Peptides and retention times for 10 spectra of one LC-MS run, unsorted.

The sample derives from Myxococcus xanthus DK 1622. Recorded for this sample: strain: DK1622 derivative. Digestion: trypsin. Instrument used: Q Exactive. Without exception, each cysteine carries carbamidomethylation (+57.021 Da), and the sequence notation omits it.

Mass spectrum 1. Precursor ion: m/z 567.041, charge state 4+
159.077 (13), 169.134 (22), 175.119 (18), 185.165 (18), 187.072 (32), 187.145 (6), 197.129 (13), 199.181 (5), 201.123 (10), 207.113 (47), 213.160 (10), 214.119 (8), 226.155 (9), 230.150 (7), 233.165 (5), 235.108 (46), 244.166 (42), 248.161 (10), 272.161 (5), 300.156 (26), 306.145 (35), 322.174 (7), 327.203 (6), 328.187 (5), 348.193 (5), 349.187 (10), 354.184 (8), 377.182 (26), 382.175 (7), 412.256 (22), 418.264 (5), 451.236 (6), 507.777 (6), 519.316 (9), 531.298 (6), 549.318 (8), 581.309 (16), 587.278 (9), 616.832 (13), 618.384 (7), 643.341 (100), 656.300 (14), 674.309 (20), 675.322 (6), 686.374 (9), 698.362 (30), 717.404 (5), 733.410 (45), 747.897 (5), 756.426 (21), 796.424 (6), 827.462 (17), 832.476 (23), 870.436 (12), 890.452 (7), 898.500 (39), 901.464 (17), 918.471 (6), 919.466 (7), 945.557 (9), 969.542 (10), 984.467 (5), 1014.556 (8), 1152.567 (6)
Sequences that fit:
  TKGDGQSPVYAFLSQHHPAPK	near certain, 99%
Ions assigned: y2-18 (226.155), b2 (230.150), y2 (244.166), int(FLS) (348.193), b8-18^2 (377.182), int(YAF) (382.175), y4 (412.256), y8^2 (451.236), y9^2 (507.777), y5 (549.318), y10^2 (581.309), b6 (587.278), y11^2 (616.832), b7-18 (656.300), b7 (674.309), y6 (686.374), y12^2 (698.362), y13^2 (747.897), y14^2 (796.424), b9 (870.436), y8 (901.464), y9 (1014.556)
Looks chimeric with: GELVDVTGITK [z=2] - b2 (187.072), y2 (248.161), b3 (300.156), y4 (418.264), y5 (519.316), y6 (618.384), y7 (733.410), y8 (832.476), y9 (945.557)
RT: 51.0 min

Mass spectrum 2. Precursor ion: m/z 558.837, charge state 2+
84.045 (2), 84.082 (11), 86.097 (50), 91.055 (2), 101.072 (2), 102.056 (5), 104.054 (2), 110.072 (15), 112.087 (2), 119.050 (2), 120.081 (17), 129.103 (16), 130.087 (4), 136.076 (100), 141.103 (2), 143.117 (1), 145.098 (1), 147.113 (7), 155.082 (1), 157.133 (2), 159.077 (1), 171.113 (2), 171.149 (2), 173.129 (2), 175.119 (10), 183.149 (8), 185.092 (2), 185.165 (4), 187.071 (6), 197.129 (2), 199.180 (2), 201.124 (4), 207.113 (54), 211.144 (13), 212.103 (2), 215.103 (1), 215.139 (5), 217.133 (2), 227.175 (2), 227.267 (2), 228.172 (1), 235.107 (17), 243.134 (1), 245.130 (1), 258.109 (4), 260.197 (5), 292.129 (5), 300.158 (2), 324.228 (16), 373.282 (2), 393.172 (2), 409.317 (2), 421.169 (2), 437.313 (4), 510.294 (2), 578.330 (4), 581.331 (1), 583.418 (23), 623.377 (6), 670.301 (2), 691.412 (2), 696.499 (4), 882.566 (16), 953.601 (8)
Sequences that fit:
  YAGEIPLILK	near certain, 99%
Ions assigned: imm. E-18 (84.045), imm. K-17 (84.082), imm. L/I (86.097), imm. E (102.056), y1-18 (129.103), y1-17 (130.087), imm. Y (136.076), y1 (147.113), int(GE-28) (159.077), int(IP-28) (183.149), int(GE) (187.071), int(LI-28) (199.180), a2 (207.113), int(IP) (211.144), int(EI-28) (215.139), int(LI) (227.175), b2 (235.107), int(EI) (243.134), int(AGE) (258.109), y2 (260.197), b3 (292.129), int(GEI) (300.158), int(IPL) (324.228), y3 (373.282), b4 (421.169), int(IPLI) (437.313), y5 (583.418), y6 (696.499), y8 (882.566), y9 (953.601)
RT: 74.0 min

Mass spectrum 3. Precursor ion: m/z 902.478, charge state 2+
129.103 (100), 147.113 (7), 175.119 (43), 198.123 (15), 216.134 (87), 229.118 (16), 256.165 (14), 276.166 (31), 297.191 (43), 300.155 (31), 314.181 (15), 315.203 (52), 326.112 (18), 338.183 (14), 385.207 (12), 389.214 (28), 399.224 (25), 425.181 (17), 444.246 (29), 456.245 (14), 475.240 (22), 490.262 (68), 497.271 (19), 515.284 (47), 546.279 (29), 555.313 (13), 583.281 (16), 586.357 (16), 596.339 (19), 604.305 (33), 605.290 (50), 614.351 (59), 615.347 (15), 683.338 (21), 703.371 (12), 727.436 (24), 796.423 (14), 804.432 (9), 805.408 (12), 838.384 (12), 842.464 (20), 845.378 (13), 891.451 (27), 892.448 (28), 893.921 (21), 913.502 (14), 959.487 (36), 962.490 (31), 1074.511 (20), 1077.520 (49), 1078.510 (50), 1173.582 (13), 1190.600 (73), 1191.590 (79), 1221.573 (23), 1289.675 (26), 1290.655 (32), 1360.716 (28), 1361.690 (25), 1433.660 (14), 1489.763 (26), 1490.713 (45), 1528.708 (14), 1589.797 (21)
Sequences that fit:
  SKVEAVLDASTVNTGNAK	near certain, 99%
Ions assigned: y1-18 (129.103), y1 (147.113), b2-18 (198.123), b2 (216.134), int(VE) (229.118), b3-18 (297.191), int(VEA) (300.155), b3 (315.203), y4 (389.214), int(VEAV) (399.224), b4 (444.246), y5 (490.262), b5-18 (497.271), b5 (515.284), a6 (586.357), b6-18 (596.339), y6 (604.305), b6 (614.351), y7 (703.371), b7 (727.436), y8 (804.432), b8 (842.464), y9 (891.451), y9 isotope (892.448), b9 (913.502), y10 (962.490), y11 (1077.520), y12-17 (1173.582), y12 (1190.600), y13 (1289.675), y14 (1360.716), y15 (1489.763)
Looks chimeric with: KGQGPDFDYLHAHYR [z=2] - y1 (175.119), b3 (314.181), y2 (338.183), y3 (475.240), y4 (546.279), b6 (583.281), y5 (683.338), y6 (796.423), b8 (845.378), y7 (959.487), y8 (1074.511), y9 (1221.573), y11 (1433.660)
RT: 36.4 min

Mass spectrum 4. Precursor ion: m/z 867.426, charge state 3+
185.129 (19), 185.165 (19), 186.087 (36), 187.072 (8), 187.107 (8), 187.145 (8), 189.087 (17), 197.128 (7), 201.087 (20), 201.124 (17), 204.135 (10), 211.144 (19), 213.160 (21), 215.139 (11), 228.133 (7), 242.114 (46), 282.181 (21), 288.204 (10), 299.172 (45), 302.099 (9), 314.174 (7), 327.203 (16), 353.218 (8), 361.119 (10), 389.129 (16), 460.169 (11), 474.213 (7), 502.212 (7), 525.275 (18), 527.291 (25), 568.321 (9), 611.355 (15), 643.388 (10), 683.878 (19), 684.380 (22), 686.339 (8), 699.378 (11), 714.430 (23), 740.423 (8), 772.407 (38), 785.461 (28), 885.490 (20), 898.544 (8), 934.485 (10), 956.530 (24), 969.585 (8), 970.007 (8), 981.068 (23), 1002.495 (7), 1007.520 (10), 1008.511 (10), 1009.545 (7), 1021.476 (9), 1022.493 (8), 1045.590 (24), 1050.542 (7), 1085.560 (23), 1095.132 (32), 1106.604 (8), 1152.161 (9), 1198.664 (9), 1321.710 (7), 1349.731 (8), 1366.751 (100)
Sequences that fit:
  STAECLASDADLPALEALGFHNLGK	near certain, 99%
Ions assigned: y2-17 (187.107), b2 (189.087), y2 (204.135), b3-18 (242.114), int(LPA) (282.181), int(DAD) (302.099), int(ALE) (314.174), int(AEC) (361.119), int(SDAD) (389.129), y5 (568.321), y13^2 (683.878), y13^2 isotope (684.380), y14^2 (740.423), y7 (772.407), y8 (885.490), y18^2 (934.485), y9 (956.530), y19^2 (970.007), y11 (1198.664), y13-17 (1349.731), y13 (1366.751)
RT: 96.9 min

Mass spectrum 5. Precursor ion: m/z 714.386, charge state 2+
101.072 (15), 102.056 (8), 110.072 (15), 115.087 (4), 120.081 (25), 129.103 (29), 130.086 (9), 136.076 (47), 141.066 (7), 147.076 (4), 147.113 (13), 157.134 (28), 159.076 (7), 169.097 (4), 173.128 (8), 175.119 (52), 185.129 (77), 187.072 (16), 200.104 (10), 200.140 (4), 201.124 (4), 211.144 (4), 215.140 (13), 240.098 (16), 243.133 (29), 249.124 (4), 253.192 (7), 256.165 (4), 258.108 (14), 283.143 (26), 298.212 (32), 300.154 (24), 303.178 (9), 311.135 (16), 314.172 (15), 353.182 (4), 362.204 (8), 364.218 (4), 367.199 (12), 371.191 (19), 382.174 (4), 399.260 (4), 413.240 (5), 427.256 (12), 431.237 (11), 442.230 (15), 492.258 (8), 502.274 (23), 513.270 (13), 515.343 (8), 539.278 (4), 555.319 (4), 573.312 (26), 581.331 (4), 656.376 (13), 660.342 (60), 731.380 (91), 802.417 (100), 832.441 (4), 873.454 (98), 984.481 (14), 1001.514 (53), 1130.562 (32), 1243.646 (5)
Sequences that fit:
  LALEQAAASAAQQR	near certain, 99%
Ions assigned: imm. Q (101.072), imm. E (102.056), int(AS-18) (141.066), a2 (157.134), int(AS) (159.076), y1 (175.119), b2 (185.129), int(QA) (200.104), int(LE-28) (215.140), int(EQ-18) (240.098), int(LE) (243.133), int(EQ) (258.108), b3 (298.212), y2 (303.178), int(ALE) (314.172), int(LEQ-18) (353.182), int(LEQ) (371.191), a4 (399.260), b4 (427.256), y3 (431.237), int(ALEQ) (442.230), y10-18^2 (492.258), y4 (502.274), b5 (555.319), y5 (573.312), y6 (660.342), y7 (731.380), y8 (802.417), y9 (873.454), y10-17 (984.481), y10 (1001.514), y11 (1130.562), y12 (1243.646)
RT: 44.6 min

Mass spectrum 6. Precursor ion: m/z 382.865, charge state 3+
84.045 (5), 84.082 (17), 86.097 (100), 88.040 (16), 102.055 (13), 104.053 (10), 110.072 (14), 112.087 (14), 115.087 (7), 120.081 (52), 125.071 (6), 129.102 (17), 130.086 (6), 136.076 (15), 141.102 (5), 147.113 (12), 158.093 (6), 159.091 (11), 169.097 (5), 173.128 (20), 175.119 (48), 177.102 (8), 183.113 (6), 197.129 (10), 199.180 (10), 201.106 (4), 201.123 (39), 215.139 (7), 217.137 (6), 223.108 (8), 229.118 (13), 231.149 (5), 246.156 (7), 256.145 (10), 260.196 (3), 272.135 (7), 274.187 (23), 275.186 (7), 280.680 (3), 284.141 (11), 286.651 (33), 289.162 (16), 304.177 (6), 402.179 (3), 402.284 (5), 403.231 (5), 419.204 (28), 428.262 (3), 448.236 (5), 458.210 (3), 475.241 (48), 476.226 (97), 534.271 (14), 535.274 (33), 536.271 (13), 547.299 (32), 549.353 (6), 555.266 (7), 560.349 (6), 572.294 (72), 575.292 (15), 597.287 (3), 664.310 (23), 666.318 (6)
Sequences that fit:
  RFDGVPWNR	near certain, 99%
Ions assigned: imm. D (88.040), imm. R-17 (112.087), imm. F (120.081), y1-17 (158.093), imm. W (159.091), y1 (175.119), int(VP) (197.129), int(PW-28) (256.145), y2-17 (272.135), int(PW) (284.141), y4^2 (286.651), y2 (289.162), b2 (304.177), b3-17 (402.179), b3 (419.204), b4-18 (458.210), y3 (475.241), b4 (476.226), a5 (547.299), y4-17 (555.266), y4 (572.294), b5 (575.292)
RT: 40.9 min

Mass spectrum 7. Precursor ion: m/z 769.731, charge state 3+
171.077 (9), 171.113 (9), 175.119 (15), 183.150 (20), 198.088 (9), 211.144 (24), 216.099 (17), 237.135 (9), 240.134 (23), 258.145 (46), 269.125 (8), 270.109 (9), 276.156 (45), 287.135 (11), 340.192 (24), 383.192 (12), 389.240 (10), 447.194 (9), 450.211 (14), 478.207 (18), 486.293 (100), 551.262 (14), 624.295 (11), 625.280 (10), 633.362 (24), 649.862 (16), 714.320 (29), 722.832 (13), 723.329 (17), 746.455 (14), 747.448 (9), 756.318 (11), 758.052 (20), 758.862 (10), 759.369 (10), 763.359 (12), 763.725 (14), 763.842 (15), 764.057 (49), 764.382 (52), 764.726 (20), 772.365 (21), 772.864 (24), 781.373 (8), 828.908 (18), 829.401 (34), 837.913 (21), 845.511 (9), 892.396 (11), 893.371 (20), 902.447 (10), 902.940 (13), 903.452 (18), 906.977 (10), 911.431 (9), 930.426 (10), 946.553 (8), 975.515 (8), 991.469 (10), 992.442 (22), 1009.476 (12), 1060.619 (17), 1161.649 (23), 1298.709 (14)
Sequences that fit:
  QSAAHFMHVHTNTVLFPLEK	near certain, 99%
Ions assigned: int(PL-28) (183.150), b2-18 (198.088), int(PL) (211.144), b2 (216.099), int(HV) (237.135), y2-18 (258.145), b3-18 (269.125), b3-17 (270.109), y2 (276.156), b3 (287.135), y3 (389.240), b8-17^2 (447.194), b5-17 (478.207), y4 (486.293), b11^2 (624.295), b6-17 (625.280), y5 (633.362), y11^2 (649.862), b13-18^2 (722.832), b13-17^2 (723.329), y6 (746.455), b7-17 (756.318), prec-18^3 (763.725), prec-17^3 (764.057), b14-18^2 (772.365), b14-17^2 (772.864), b14^2 (781.373), b15-18^2 (828.908), b15-17^2 (829.401), b15^2 (837.913), y7 (845.511), b8-18 (892.396), b8-17 (893.371), b16-18^2 (902.447), b16-17^2 (902.940), y15^2 (906.977), b16^2 (911.431), y8 (946.553), y16^2 (975.515), b9-18 (991.469), b9-17 (992.442), b9 (1009.476), y9 (1060.619), y10 (1161.649), y11 (1298.709)
RT: 58.2 min

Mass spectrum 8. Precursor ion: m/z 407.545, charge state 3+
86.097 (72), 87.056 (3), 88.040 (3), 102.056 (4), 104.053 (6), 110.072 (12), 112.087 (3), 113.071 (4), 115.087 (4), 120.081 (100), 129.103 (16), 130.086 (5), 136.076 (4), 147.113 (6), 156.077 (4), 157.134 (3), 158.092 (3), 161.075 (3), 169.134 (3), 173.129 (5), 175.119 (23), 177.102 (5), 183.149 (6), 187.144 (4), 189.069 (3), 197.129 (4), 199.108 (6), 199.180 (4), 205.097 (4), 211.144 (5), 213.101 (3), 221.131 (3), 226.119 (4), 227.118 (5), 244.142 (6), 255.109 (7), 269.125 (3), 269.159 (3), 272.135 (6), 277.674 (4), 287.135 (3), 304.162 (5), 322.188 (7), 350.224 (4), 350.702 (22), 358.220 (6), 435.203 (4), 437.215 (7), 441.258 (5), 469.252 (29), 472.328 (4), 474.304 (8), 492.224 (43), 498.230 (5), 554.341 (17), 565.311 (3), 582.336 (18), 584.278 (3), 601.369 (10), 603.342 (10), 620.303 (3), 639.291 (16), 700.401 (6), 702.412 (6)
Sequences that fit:
  SRPQLFGMER	near certain, 99%
Ions assigned: imm. L/I (86.097), imm. E (102.056), imm. M (104.053), imm. R-17 (112.087), imm. F (120.081), y1-17 (158.092), int(GM-28) (161.075), y1 (175.119), int(FG-28) (177.102), int(GM) (189.069), int(FG) (205.097), int(PQ) (226.119), b2 (244.142), y2-17 (287.135), y2 (304.162), y3 (435.203), a4 (441.258), b4 (469.252), y4 (492.224), a5 (554.341), b5-17 (565.311), b5 (582.336), y5 (639.291)
RT: 37.4 min

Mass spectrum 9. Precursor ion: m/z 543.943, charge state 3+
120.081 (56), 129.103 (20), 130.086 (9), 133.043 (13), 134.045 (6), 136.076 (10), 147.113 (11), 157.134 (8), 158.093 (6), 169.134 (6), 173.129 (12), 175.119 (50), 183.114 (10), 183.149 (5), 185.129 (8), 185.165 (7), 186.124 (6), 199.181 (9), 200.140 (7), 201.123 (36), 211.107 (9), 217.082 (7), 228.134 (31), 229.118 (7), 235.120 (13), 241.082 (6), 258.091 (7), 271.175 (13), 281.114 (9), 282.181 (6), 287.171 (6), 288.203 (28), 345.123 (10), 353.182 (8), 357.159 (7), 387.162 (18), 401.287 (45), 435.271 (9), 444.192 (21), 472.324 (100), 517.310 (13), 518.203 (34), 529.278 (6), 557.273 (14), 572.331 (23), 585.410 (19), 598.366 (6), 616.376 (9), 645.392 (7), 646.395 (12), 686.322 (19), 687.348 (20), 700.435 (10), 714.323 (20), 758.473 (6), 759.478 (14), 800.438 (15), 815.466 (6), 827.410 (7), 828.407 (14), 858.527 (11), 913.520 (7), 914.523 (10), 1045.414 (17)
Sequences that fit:
  SPCVLEEDDLAILR	near certain, 99%
Ions assigned: imm. C(cam) (133.043), y1-17 (158.093), y1 (175.119), y2-17 (271.175), y2 (288.203), b3 (345.123), int(PCV) (357.159), y3 (401.287), b4 (444.192), y4 (472.324), a5 (529.278), b5 (557.273), y5 (585.410), b6 (686.322), y6 (700.435), y7 (815.466), b9 (1045.414)
Looks chimeric with: RDDMPVLIDHFLR [z=3] - b3 (387.162), y3 (435.271), b4 (518.203), y4 (572.331), b6 (714.323), y6 (800.438), b7 (827.410), y7 (913.520)
RT: 77.9 min

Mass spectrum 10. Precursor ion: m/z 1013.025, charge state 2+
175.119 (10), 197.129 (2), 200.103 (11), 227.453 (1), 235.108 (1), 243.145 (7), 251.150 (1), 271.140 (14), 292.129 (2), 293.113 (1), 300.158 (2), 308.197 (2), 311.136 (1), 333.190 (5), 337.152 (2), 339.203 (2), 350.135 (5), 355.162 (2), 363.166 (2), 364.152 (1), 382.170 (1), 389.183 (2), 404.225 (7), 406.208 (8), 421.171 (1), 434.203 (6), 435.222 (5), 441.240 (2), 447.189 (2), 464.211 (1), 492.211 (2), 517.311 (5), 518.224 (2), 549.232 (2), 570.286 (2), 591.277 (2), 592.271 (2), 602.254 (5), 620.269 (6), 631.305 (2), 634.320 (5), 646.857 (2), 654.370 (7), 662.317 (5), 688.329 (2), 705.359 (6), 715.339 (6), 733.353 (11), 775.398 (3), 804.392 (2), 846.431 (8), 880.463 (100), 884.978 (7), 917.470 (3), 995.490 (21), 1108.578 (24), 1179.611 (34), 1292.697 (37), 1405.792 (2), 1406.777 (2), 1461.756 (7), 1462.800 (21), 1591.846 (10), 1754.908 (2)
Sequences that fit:
  AAGAYEGILALDPEHLASAR	near certain, 99%
Ions assigned: y1 (175.119), b3 (200.103), int(AY) (235.108), a4 (243.145), int(HL) (251.150), b4 (271.140), int(GAY) (292.129), int(YE) (293.113), int(EGI) (300.158), y3 (333.190), int(YEG) (350.135), int(AGAY) (363.166), int(AYE) (364.152), y4 (404.225), a5 (406.208), int(GAYE) (421.171), b5 (434.203), y5 (517.311), a7 (592.271), b7-18 (602.254), b7 (620.269), y12^2 (646.857), y6 (654.370), a8 (705.359), b8-18 (715.339), b8 (733.353), b9 (846.431), y8 (880.463), b10 (917.470), y9 (995.490), y10 (1108.578), y11 (1179.611), y12 (1292.697), y13 (1405.792), y14 (1462.800), y15 (1591.846), y16 (1754.908)
RT: 79.5 min